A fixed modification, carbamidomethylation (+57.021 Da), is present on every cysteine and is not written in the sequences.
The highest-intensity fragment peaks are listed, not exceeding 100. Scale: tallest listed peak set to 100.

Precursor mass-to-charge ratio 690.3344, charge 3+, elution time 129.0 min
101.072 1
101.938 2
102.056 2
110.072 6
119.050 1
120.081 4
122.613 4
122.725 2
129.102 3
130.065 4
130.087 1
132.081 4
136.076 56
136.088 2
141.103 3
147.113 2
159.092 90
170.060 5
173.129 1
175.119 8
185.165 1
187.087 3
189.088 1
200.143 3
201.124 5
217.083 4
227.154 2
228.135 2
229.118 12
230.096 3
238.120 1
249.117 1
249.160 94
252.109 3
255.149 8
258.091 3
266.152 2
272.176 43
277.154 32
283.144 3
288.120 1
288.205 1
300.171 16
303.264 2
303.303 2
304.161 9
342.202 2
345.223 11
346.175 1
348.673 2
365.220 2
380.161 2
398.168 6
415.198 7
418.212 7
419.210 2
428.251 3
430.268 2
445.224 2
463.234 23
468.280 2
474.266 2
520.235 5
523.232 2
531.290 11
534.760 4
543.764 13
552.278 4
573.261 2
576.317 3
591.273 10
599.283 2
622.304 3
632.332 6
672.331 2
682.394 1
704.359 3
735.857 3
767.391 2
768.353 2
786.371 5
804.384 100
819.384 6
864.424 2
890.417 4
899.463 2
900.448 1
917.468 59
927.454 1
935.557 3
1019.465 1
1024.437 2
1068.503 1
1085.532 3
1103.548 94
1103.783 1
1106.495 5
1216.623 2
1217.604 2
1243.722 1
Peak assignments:
immonium E	102.056
y1	175.119
a2	201.124
b2	229.118
y4-NH3++	252.109
y2	304.161
b3	342.202
y4	520.235
y5-H2O	573.261
y5	591.273
b5	599.283
y6	704.359
y14++	735.857
y7	819.384
b8	864.424
y8	890.417
y9	1019.465
y10	1106.495
Sequences that fit:
#1 VEIPCPPAVSEADLATDER (fairly confident, 90%)
Chemical formula: C87H141N23O33S
Calculated monoisotopic mass: 2067.9783 Da
Intensity explained: 9%
Bond coverage: 13 of 18
Source protein: Microtubule-associated protein 2 (MAP2, P11137)
Protein positions: 1171-1189
Cleavage: one end was not made by the enzyme
Order not shown by the fragments: V1-E2, P4-C5, P6-A8, T16-D17

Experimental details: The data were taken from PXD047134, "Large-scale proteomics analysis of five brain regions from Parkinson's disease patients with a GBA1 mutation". This sample is of Homo sapiens origin. Experimental condition: material: brain tissue; clinical group: idiopathic Parkinson's disease. Protein digestion was performed with trypsin. The measurements used Q Exactive HF as the mass spectrometer and HCD for fragmentation.